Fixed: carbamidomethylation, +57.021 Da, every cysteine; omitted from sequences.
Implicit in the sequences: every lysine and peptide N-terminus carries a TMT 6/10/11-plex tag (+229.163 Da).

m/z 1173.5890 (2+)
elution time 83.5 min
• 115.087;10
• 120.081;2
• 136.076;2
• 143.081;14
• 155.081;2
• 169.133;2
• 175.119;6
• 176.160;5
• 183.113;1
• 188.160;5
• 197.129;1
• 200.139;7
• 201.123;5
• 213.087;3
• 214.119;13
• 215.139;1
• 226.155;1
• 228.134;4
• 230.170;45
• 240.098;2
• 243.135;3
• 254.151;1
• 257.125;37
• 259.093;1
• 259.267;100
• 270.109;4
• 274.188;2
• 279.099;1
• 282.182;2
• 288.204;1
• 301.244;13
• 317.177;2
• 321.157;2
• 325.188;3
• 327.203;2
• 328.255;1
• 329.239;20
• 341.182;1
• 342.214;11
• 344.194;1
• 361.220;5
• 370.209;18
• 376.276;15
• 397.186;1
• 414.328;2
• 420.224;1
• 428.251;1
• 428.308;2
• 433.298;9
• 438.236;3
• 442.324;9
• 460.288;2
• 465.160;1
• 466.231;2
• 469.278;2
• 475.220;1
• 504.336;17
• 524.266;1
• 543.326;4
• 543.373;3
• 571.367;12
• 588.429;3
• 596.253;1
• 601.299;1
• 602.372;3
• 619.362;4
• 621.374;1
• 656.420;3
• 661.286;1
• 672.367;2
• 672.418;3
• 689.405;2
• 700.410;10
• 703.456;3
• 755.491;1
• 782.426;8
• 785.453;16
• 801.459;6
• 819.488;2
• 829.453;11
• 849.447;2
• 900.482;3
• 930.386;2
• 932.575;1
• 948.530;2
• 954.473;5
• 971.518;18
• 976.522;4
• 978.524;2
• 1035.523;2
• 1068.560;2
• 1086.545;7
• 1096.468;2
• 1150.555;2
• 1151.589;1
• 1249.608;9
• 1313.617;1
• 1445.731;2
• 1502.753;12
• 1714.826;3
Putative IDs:
* VLEEEFSSELGDYN[Deamidated]AGK	99%
Theoretical neutral mass: 2345.1680 Da | Mass error: -2.0 ppm | Cleavages seen: 12 of 16 | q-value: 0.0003 | Protein: Uncharacterized protein YkzE (ykzE, O31659) | Position in protein: 21-37 | Precursor neutral mass: 2345.163 Da
Marked peaks:
- imm F, 120.081
- imm Y, 136.076
- tag ion, 230.170
- a1, 301.244
- b1, 329.239
- y1, 376.276
- a2, 414.328
- y2, 433.298
- b2, 442.324
- internal DYN[Deamidated]A, 465.160
- y3, 504.336
- a3, 543.373
- b3, 571.367
- y4, 619.362
- a4, 672.418
- b4, 700.410
- y5, 782.426
- a5, 801.459
- b5, 829.453
- a6, 948.530
- y7, 954.473
- b6, 976.522

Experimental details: Sample species: Bacillus subtilis PY79. Sample details: strain: PY79; material: mature spores; extract: high pH reversed-phase peptide fraction; fraction: 1. Digestion of the proteins employed trypsin. Which instrument? Orbitrap Fusion.